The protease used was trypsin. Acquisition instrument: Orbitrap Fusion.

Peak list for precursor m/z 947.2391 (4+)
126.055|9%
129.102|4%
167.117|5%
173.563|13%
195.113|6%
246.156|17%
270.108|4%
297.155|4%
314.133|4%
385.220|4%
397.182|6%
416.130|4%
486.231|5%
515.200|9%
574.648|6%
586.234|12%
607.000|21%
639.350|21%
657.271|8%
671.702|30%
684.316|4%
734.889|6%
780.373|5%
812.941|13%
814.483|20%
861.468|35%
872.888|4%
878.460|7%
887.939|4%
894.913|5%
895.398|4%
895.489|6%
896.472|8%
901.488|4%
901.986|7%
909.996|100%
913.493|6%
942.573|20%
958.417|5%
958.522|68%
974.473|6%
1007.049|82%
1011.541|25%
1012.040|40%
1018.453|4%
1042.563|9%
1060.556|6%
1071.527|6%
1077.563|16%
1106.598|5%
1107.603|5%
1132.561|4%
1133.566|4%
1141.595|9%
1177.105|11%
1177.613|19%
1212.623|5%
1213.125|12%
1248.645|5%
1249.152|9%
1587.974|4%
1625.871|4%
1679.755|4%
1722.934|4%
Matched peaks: 814.48 (y(7)); 942.57 (y(8)); 812.94 (y(14)^2); 861.47 (y(15)^2); 574.65 (y(15)^3); 910.00 (y(16)^2); 607.00 (y(16)^3); 958.52 (y(17)^2); 639.35 (y(17)^3); 1007.05 (y(18)^2); 671.70 (y(18)^3); 1042.56 (y(19)^2); 1106.60 (y(21)^2); 385.22 (b(3)); 913.49 (b(8)); 901.49 (y(16)-NH3^2); 684.32 (b(6)-NH3); 895.49 (b(8)-H2O); 896.47 (b(8)-NH3); 167.12 (int PP-CO); 195.11 (int PP); 270.11 (int GPD); 297.16 (int GAAP); 314.13 (int PDT); 901.99 (y(16)-NH3^2 isotope)
Putative peptide: QKQQMGLVSGFGPDTGAAPPPPPVNAWDKPISQTLR 0.90
Modified residues: none; Chemical formula: C169H265N47O50S; Calculated mass: 3784.9359 Da; Precursor mass error: -2.3 ppm; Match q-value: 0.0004; Measured neutral mass: 3784.927 Da; Order taken from the database: Q1-Q3, Q4-V8, S9-T15, G16-A17, P23-D28, P30-R36